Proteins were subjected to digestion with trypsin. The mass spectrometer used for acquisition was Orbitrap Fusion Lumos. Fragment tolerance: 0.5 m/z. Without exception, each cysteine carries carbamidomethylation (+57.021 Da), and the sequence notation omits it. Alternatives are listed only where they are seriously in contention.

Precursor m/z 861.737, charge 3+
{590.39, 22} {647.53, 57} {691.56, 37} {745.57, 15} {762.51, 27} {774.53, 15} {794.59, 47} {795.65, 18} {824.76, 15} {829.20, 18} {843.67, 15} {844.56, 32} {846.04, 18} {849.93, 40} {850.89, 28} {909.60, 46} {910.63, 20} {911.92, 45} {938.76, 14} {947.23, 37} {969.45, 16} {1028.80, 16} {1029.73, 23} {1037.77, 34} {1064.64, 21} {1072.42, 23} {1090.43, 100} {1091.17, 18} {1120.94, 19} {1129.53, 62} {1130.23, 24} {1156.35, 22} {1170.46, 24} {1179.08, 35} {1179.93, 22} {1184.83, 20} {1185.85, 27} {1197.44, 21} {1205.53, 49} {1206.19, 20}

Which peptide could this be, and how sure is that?
NLVNSYASSQSTFFQDFGNAMVR
P(correct): 0.99
Competing matches: -

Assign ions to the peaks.
590.39 [y5] | 647.53 [y6] | 691.56 [b6 or b13-H2O²⁺] | 745.57 [b7-NH3] | 762.51 [b7] | 794.59 [y7] | 795.65 [y7 isotope] | 824.76 [y14²⁺] | 829.20 [b15-H2O²⁺] | 909.60 [y8] | 910.63 [y8 isotope] | 947.23 [y17²⁺] | 1028.80 [y18²⁺] | 1037.77 [y9] | 1064.64 [b10] | 1072.42 [y19²⁺] | 1090.43 [b20²⁺] | 1184.83 [y10] | 1205.53 [b22²⁺]

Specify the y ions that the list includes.
y5, y6, y7, y8, y9, y10, y14, y17, y18 and y19.